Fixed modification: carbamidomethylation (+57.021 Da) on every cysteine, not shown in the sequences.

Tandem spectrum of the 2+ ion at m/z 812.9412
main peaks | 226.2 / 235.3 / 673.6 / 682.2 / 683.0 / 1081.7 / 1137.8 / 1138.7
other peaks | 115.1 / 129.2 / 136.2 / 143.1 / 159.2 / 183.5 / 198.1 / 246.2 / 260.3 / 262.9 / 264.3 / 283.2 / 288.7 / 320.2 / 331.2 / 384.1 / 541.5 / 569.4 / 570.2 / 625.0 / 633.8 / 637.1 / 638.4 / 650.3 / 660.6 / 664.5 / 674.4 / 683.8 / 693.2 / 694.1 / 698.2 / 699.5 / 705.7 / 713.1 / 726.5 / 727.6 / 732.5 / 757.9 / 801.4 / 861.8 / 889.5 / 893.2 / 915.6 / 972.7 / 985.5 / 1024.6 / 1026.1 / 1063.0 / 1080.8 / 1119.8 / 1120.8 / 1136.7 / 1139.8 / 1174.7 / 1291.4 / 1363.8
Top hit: YVPQGPGSIFTFALK
Reliability: 0.99
Formula: C79H117N17O20
Calculated mass: 1623.8661 Da
Observed mass: 1623.868 Da
Residues the ladder does not order: Y1-V2, P3-Q4, P6-G7, S8-I9, F10-F12, L14-K15
Assignments: 129.2 (y1-H2O), 235.3 (a2), 260.3 (y2), 331.2 (y3), 569.4 (y11++), 682.2 (y13++), 699.5 (b7), 726.5 (y6), 1080.8 (y10), 1137.8 (y11)

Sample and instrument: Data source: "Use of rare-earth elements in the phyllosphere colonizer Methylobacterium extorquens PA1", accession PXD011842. Biological source: Methylorubrum extorquens PA1. Experimental condition: strain: PA1; material: bacterial cells. Enzyme: trypsin. Fragment spectra were generated by HCD and measured on Orbitrap Fusion. Fragments were measured at unit resolution, so match them within 0.5 m/z.